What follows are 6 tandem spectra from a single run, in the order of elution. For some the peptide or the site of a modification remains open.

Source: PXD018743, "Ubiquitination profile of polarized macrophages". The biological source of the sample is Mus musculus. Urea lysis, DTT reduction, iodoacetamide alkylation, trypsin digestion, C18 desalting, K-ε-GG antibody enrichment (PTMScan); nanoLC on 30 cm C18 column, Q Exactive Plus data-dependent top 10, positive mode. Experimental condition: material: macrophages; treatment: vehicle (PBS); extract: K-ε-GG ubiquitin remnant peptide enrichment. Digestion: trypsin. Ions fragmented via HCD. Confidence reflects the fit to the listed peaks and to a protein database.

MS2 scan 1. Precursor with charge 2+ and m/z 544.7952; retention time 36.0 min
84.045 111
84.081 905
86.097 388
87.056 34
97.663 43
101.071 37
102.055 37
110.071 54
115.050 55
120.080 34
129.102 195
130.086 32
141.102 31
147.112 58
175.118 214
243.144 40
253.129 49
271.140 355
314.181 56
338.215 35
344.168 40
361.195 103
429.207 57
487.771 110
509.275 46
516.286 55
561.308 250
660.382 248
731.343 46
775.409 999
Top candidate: AK(+114.04)DVTVWR [strong, 95%]
Mass error: -1.5 ppm | Backbone bonds with an ion: 6 of 7 | Species: Mus musculus | Observed mass: 1087.576 Da
Assigned peaks: {"y1 +R": 175.118, "y2 +W": 361.195, "y4 +TV": 561.308, "y5 +V": 660.382, "y6 +D": 775.409, "y7^2 +K(+114.04)": 509.275, "b2 +AK(+114.04)": 314.181, "b3 +D": 429.207, "y2-NH3": 344.168}

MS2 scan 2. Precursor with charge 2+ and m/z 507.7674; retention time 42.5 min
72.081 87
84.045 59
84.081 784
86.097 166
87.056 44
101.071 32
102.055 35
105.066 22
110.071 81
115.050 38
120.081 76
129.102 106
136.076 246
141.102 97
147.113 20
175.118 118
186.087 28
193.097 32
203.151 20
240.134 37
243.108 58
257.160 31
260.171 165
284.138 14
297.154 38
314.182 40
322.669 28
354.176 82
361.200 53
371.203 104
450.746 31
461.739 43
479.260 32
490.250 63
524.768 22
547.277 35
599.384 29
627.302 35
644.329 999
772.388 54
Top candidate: no confident match
Observed mass: 1013.520 Da

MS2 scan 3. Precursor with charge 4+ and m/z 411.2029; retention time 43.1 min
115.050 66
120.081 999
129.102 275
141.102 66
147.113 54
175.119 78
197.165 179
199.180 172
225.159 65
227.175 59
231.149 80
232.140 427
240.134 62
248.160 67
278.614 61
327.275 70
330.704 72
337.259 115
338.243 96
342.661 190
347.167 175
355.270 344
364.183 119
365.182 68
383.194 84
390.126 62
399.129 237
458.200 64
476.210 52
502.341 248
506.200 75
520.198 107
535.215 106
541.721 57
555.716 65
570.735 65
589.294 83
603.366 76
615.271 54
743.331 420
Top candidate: no peptide assigned
Observed mass: 1640.782 Da

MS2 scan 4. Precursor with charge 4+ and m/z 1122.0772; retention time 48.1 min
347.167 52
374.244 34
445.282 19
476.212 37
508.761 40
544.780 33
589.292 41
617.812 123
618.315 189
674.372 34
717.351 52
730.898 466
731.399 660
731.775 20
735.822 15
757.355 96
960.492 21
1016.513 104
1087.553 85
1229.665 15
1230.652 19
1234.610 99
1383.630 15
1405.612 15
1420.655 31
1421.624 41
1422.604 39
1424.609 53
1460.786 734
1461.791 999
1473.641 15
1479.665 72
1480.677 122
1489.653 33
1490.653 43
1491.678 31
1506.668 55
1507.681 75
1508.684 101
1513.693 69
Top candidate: LLEDFISDVK(+114.04)HQLQC(+57.02)SDIEILQGVENIIKRSHTFSMK [weak, 50%]; LLEDFISDVKHQLQC(+57.02)SDIEILQGVENIIK(+114.04)RSHTFSMK [very weak, 5%]; anything else [weak, 45%]
The fragments leave the site open.
Observed mass: 4484.280 Da
Assigned peaks, assuming the first: {"y11^2": 674.372, "y12 +N": 1461.791, "y21^2": 1229.665, "b5": 618.315, "b6 +I": 731.399}

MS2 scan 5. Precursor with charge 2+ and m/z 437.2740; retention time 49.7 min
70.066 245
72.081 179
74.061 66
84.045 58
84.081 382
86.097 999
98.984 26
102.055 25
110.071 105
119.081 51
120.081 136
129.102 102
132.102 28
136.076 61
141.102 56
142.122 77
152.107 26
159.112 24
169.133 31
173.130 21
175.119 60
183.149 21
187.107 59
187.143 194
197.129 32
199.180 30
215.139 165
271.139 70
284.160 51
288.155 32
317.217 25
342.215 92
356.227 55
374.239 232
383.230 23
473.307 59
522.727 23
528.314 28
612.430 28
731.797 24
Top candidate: unknown
Observed mass: 872.533 Da

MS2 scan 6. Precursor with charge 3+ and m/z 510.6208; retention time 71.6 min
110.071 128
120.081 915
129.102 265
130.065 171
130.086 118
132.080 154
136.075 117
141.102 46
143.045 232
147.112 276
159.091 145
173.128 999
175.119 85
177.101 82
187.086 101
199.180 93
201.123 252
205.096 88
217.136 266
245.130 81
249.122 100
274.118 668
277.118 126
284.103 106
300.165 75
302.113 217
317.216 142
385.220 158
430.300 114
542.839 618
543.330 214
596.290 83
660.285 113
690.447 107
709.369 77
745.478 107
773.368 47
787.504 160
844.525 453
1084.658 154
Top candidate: DWAAK(+114.04)GPFLLGIK [very strong, 98%]
Mass error: +0.2 ppm | Backbone bonds with an ion: 7 of 12 | Species: Mus musculus | Observed mass: 1528.841 Da
Assigned peaks: {"y1 +K": 147.112, "y3 +GI": 317.216, "y4 +L": 430.300, "y6 +FL": 690.447, "y7 +P": 787.504, "y8 +G": 844.525, "b2 +DW": 302.113, "y1-H2O": 129.102, "y1-NH3": 130.086, "b2-H2O": 284.103, "a2": 274.118, "int(K(+114.04)G)": 300.165, "int(AAK(+114.04))": 385.220, "imm F": 120.081, "imm W": 159.091}